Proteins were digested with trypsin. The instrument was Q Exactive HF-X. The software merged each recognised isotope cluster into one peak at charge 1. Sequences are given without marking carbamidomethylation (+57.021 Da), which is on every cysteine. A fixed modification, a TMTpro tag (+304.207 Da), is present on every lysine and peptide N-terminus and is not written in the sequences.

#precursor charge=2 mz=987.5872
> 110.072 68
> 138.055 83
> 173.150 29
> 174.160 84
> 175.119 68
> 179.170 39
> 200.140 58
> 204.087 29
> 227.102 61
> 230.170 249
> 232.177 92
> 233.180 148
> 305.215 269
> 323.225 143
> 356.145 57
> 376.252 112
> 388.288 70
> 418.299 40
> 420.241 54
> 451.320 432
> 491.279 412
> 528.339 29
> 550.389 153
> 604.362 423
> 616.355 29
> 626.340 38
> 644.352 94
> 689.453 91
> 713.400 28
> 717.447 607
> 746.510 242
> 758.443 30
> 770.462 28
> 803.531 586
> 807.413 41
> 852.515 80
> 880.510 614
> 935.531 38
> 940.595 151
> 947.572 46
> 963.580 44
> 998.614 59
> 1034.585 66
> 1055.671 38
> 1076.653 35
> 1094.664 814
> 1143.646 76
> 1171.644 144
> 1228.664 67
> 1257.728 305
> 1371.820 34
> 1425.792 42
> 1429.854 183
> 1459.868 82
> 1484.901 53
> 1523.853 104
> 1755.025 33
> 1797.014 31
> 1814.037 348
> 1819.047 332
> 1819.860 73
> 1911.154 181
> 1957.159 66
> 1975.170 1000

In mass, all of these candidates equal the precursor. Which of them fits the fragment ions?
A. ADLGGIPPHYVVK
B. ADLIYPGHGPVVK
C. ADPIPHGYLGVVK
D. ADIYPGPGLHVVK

ADLIYPGHGPVVK, option B. The number of matched b and y ions is 6 for A, 16 for B, 6 for C and 6 for D.

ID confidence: confident
Annotation: 110.072: immonium H, 305.215: tag ion, 376.252: b1, 451.320: y1, 491.279: b2, 550.389: y2, 604.362: b3, 689.453: a4, 717.447: b4, 746.510: y4, 803.531: y5, 852.515: a5, 880.510: b5, 940.595: y6, 1034.585: b7, 1094.664: y8, 1143.646: a8, 1171.644: b8, 1228.664: b9, 1257.728: y9, 1523.853: b12